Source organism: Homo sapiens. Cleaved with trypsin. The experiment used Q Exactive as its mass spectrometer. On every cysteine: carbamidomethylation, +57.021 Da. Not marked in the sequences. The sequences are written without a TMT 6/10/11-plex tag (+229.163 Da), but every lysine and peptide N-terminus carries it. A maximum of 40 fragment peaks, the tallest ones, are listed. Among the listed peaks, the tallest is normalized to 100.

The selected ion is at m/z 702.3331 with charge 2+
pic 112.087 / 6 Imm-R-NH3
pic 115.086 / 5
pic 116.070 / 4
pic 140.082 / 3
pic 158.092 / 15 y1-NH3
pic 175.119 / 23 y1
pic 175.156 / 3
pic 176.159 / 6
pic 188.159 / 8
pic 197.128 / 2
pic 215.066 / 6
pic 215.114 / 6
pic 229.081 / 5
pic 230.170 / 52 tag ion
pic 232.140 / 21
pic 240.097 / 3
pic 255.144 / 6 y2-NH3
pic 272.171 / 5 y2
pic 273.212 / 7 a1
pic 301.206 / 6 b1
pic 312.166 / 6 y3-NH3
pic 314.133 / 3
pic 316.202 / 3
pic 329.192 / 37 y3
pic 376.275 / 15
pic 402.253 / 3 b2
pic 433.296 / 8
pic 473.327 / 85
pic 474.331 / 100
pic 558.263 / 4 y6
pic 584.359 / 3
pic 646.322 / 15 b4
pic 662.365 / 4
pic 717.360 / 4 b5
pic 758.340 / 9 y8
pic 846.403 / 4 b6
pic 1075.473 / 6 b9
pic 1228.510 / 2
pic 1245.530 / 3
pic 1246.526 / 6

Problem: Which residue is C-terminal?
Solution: R (arginine).

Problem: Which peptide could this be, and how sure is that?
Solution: ATEDAEGGDGPR (99%)